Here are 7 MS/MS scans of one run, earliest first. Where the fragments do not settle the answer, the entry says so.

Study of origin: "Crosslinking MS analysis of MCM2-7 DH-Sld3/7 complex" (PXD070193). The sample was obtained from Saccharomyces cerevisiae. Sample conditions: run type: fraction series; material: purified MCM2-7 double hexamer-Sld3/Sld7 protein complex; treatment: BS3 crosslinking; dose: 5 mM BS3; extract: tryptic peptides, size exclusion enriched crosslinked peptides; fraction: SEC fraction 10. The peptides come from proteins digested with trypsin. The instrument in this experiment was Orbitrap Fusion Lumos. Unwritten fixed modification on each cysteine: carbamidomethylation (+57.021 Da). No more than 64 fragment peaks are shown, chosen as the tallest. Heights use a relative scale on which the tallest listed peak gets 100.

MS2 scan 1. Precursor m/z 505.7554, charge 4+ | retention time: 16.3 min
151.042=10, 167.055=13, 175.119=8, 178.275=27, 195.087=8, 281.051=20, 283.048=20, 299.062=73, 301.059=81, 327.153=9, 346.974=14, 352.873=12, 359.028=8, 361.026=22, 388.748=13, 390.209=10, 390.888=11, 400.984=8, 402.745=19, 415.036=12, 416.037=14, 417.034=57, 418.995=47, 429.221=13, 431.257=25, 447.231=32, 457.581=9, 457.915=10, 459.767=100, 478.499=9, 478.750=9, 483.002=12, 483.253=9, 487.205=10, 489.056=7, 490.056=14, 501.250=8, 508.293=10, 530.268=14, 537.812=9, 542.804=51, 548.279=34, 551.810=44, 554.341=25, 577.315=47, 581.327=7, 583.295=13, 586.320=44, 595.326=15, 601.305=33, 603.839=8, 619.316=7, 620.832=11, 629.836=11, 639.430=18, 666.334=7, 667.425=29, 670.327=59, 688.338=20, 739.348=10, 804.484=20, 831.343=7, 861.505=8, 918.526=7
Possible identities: none found

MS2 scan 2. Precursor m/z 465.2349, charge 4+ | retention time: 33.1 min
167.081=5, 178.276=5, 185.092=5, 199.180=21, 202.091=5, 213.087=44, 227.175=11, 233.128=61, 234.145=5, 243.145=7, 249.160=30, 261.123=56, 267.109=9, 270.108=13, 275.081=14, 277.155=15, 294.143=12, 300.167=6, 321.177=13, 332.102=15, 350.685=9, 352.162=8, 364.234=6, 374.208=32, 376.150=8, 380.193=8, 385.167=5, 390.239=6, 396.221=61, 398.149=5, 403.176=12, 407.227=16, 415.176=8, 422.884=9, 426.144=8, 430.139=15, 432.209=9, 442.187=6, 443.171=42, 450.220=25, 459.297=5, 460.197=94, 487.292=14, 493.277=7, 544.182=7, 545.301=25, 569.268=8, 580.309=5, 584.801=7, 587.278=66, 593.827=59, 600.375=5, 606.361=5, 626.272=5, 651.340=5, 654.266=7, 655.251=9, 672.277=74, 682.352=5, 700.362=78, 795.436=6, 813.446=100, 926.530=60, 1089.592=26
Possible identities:
* KNCGPDPYIIIHESSK (firm, 99%)
Annotation: 185.09 internal PD-CO | 199.18 internal II-CO | 202.09 b3++ | 213.09 internal PD | 227.18 internal II | 233.13 internal PY-CO | 234.15 y2+ | 243.15 b2+ | 249.16 internal YI-CO | 261.12 internal PY | 267.11 internal HE | 270.11 internal GPD | 275.08 internal NC | 277.16 internal YI | 294.14 y5++ | 321.18 y3+ | 332.10 internal NCG | 350.69 y6++ | 364.23 internal IIH | 374.21 internal PYI | 376.15 internal DPY | 380.19 internal IHE | 385.17 b7++ | 390.24 internal YII | 396.22 y10+++ | 403.18 b3+ | 407.23 y7++ | 430.14 internal CGPD | 432.21 y4-H2O+ | 442.19 b4-H2O+ | 443.17 b4-NH3+ | 450.22 y4+ | 460.20 b4+ | 487.29 internal PYII | 493.28 internal IIHE | 545.30 y9++ | 569.27 y5-H2O+ | 587.28 y5+ | 593.83 y10++ | 600.38 internal PYIII | 651.34 y11++ | 654.27 b6-H2O+ | 655.25 b6-NH3+ | 672.28 b6+ | 682.35 y6-H2O+ | 700.36 y6+ | 795.44 y7-H2O+ | 813.45 y7+ | 926.53 y8+ | 1089.59 y9+

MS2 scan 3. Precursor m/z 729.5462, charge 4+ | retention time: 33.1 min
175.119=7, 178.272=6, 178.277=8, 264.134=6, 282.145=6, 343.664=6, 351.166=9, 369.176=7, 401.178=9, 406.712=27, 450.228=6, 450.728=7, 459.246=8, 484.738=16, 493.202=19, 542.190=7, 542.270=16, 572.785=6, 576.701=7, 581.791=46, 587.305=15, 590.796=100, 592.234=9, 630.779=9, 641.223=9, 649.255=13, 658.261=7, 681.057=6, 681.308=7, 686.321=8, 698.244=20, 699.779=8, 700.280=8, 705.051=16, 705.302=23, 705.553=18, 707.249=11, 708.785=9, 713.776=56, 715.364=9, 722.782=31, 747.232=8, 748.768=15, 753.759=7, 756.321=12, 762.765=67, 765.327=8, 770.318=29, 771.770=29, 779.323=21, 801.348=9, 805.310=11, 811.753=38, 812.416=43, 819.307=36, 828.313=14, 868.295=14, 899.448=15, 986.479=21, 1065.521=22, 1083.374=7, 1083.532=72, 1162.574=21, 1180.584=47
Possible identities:
* RREEDDS(ph)DS(ph)ENELPPSSPQQHFR (firm, 99%)
Annotation: 175.12 y1+ | 264.13 internal PPS-H2O | 282.15 internal PPS | 343.66 b5++ | 369.18 internal PPSS | 401.18 b6++ | 406.71 y6++ | 450.23 y7++ | 450.73 y7++ 13C | 459.25 y3+ | 484.74 y8-H2O++ | 493.20 b8-H3PO4++ | 542.19 b8++ | 542.27 y9++ | 576.70 b9-H3PO4++ | 581.79 y10-H2O++ | 587.31 y4+ | 590.80 y10++ | 641.22 b10-H3PO4++ | 686.32 b5+ | 698.24 b11-H3PO4++ | 705.05 precursor-H3PO4++++ | 705.30 precursor-H3PO4++++ 13C | 705.55 precursor-H3PO4++++ 13C2 | 715.36 y5+ | 747.23 b11++ | 762.77 b12-H3PO4++ | 801.35 b6+ | 811.75 b12++ | 812.42 y6+ | 819.31 b13-H3PO4++ | 868.30 b13++ | 899.45 y7+ | 986.48 y8+ | 1065.52 y9-H2O+ | 1083.37 b8+ | 1083.53 y9+ | 1162.57 y10-H2O+ | 1180.58 y10+

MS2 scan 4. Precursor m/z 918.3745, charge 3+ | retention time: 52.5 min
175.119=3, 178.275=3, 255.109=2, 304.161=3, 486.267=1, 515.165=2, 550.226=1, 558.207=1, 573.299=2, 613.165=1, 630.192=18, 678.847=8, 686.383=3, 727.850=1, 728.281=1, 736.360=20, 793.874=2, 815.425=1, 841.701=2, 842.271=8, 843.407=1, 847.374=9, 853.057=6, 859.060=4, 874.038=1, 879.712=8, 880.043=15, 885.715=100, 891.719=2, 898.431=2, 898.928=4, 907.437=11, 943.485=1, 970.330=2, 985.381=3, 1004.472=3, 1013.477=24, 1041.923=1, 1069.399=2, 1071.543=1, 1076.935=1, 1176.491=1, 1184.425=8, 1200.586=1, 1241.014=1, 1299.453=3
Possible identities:
* DRY(ph)DPDQVDDREQQELSLS(ph)ER (good, 85%)
* DRY(ph)DPDQVDDREQQELS(ph)LSER (speculative, 15%)
Localization is not certain.
Annotation (top candidate): 175.12 y1+ | 255.11 b2-NH3+ | 304.16 y2+ | 486.27 y4-H3PO4+ | 515.17 b3+ | 573.30 y5-H3PO4+ | 613.17 b4-NH3+ | 630.19 b4+ | 678.85 y11-H3PO4++ | 686.38 y6-H3PO4+ | 728.28 b11++ | 736.36 y12-H3PO4++ | 793.87 y13-H3PO4++ | 815.43 y7-H3PO4+ | 842.27 b6+ | 843.41 y14-H3PO4++ | 885.72 precursor-H3PO4+++ | 907.44 y15-H3PO4++ | 943.49 y8-H3PO4+ | 970.33 b7+ | 985.38 b15++ | 1013.48 y17-H3PO4++ | 1041.92 b16++ | 1069.40 b8+ | 1071.54 y9-H3PO4+ | 1076.94 b17-NH3++ | 1176.49 b19-H3PO4++ | 1184.43 b9+ | 1200.59 y10-H3PO4+ | 1241.01 b20-H3PO4++ | 1299.45 b10+

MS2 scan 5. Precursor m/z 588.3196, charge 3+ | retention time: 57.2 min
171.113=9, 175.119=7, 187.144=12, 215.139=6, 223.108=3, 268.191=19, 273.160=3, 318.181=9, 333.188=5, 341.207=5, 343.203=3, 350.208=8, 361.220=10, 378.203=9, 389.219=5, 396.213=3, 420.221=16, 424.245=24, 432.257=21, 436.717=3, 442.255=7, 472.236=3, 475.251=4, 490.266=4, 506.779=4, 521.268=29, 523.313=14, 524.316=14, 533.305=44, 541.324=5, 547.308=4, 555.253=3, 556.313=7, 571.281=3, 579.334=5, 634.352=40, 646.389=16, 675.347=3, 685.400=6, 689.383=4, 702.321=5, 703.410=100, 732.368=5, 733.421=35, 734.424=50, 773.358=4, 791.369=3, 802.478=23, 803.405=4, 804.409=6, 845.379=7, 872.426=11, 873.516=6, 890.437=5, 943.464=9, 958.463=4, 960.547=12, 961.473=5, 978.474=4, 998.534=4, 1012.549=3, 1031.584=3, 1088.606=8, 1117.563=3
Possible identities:
* AVFATGQGASAVGLTASVR (firm, 99%)
Annotation: 171.11 b2+ | 175.12 y1+ | 187.14 internal LT-CO | 215.14 internal LT | 318.18 b3+ | 361.22 y3+ | 389.22 b4+ | 432.26 y4+ | 490.27 b5+ | 533.31 y5+ | 646.39 y6+ | 675.35 b7+ | 685.40 y7-H2O+ | 703.41 y7+ | 732.37 b8+ | 802.48 y8+ | 803.41 b9+ | 872.43 b10-H2O+ | 873.52 y9+ | 890.44 b10+ | 943.46 b11-H2O+ | 960.55 y10+ | 961.47 b11+ | 1031.58 y11+ | 1088.61 y12+ | 1117.56 b13+

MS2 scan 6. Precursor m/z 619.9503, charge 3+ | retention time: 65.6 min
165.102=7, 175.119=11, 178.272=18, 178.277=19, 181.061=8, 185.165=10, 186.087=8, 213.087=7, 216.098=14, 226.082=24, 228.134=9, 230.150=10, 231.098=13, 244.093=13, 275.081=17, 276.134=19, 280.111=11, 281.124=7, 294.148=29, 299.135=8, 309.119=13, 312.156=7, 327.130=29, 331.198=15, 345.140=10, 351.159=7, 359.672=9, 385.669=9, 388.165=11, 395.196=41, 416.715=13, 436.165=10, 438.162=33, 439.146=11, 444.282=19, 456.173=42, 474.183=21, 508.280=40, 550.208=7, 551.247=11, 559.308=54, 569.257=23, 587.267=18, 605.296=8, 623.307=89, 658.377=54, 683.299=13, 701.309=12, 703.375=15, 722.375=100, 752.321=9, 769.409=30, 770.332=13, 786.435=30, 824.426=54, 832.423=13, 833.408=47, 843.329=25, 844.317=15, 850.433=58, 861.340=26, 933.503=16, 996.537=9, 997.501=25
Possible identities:
* ENTELNCFQVDLTM(ox)K (firm, 99%)
Annotation: 213.09 internal TE-H2O | 216.10 a2+ | 226.08 b2-H2O+ | 228.13 internal LN | 230.15 y2-CH4SO+ | 231.10 internal TE | 244.09 b2+ | 275.08 internal NC | 276.13 internal FQ | 294.15 y2+ | 312.16 y5++ | 327.13 b3-H2O+ | 331.20 y3-CH4SO+ | 345.14 b3+ | 388.17 internal LNC | 395.20 y3+ | 416.72 y7-H2O++ | 436.17 internal CFQ | 444.28 y4-CH4SO+ | 456.17 b4-H2O+ | 474.18 b4+ | 508.28 y4+ | 550.21 internal NCFQ | 559.31 y5-CH4SO+ | 569.26 b5-H2O+ | 587.27 b5+ | 605.30 y5-H2O+ | 623.31 y5+ | 658.38 y6-CH4SO+ | 683.30 b6-H2O+ | 701.31 b6+ | 722.38 y6+ | 786.44 y7-CH4SO+ | 832.42 y7-H2O+ | 833.41 y7-NH3+ | 843.33 b7-H2O+ | 844.32 b7-NH3+ | 850.43 y7+ | 861.34 b7+ | 933.50 y8-CH4SO+ | 997.50 y8+

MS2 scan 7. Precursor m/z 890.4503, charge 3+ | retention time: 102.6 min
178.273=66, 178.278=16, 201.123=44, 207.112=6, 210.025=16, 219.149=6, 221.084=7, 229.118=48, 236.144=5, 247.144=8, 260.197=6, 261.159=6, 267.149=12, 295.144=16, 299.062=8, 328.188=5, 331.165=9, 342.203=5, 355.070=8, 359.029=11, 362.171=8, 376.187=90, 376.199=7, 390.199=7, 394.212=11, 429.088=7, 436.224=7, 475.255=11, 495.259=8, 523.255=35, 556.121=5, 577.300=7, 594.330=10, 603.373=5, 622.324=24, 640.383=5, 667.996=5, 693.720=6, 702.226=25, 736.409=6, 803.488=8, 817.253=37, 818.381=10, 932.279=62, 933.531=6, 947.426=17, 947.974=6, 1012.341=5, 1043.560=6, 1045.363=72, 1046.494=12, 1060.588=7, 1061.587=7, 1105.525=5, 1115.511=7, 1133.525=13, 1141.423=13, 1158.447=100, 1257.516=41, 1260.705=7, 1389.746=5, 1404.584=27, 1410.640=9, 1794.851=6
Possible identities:
* RISMGSGEEVSFESLQETVETLLK (good, 90%)
Annotation: 260.20 y2+ | 603.37 y5+ | 803.49 y7+ | 818.38 b8+ | 947.43 b9+ | 1043.56 y9-NH3+ | 1046.49 b10+ | 1060.59 y9+ | 1061.59 y9+ 13C | 1105.53 a11+ | 1115.51 b11-H2O+ | 1133.53 b11+ | 1260.71 y11+ | 1389.75 y12+